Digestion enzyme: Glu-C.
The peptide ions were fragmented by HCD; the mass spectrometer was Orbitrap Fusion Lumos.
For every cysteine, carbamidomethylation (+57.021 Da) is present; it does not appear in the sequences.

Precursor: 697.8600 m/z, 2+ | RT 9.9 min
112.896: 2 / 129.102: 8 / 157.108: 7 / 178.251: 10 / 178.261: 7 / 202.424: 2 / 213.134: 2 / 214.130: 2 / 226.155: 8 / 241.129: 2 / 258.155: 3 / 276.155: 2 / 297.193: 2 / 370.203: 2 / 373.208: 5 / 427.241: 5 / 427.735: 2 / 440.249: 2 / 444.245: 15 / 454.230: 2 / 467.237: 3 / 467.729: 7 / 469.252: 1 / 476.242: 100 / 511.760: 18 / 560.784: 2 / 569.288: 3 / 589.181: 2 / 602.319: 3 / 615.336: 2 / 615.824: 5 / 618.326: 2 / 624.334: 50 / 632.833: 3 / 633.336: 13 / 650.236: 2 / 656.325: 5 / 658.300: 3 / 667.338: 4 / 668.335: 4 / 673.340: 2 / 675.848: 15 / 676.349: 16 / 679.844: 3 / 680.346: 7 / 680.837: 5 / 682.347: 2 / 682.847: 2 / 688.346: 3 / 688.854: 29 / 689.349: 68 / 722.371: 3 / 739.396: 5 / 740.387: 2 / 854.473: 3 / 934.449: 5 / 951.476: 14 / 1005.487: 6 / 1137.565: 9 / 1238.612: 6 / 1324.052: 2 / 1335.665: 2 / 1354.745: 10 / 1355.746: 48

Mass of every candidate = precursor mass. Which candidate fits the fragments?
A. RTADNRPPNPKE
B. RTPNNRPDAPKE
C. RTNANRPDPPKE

B

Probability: 0.99
Assigned peaks: 226.155: internal PK; 241.129: b2-NH3; 258.155: b2; 276.155: y2; 297.193: internal APK; 370.203: b6++; 373.208: y3; 444.245: y4; 467.237: b8-H2O++; 467.729: b8-NH3++; 469.252: b4; 476.242: b8++; 511.760: b9++; 569.288: y10++; 615.824: b11-NH3++; 624.334: b11++; 656.325: y6; 688.854: p-H2O++; 689.349: p-NH3++; 722.371: b6-NH3; 739.396: b6; 934.449: b8-NH3; 951.476: b8; 1005.487: b9-NH3; 1137.565: y10; 1238.612: y11